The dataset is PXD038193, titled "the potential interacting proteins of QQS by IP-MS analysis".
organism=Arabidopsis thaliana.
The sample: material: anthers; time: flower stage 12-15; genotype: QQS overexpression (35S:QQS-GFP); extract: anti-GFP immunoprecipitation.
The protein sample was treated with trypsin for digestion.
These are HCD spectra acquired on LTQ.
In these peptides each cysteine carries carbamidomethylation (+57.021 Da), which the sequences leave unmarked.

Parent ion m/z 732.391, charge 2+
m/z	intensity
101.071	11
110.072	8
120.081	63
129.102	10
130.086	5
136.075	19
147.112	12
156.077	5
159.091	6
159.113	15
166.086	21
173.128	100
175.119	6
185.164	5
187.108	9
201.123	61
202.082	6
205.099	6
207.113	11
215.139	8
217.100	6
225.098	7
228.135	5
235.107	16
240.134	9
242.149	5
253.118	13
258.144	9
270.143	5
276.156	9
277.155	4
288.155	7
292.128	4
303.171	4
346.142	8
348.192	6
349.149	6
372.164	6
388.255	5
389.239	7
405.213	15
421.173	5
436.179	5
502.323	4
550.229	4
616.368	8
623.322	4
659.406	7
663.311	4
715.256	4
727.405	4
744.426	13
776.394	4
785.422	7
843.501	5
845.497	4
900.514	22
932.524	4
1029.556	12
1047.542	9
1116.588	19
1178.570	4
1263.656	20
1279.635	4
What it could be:
1. TVFSEGVQNLIEK (prob. 0.99)
Modified residues: none; Formula: C65H106N16O22; Calculated monoisotopic mass: 1462.7668 Da; Bond coverage: 10 of 12; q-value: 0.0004; Observed mass: 1462.767 Da
Explained peaks:
y1	147.112
y2	276.156
y3	389.239
y4	502.323
y5	616.368
y6	744.426
y8	900.514
y9	1029.556
y10	1116.588
y11	1263.656
b2	201.123
b3	348.192
y1-H2O	129.102
y1-NH3	130.086
y2-H2O	258.144
y6-NH3	727.405
y11-H2O^2	623.322
a2	173.128
int FS-CO	207.113
int VQ	228.135
int FS	235.107
int FSEG	421.173
imm. Q	101.071
imm. F	120.081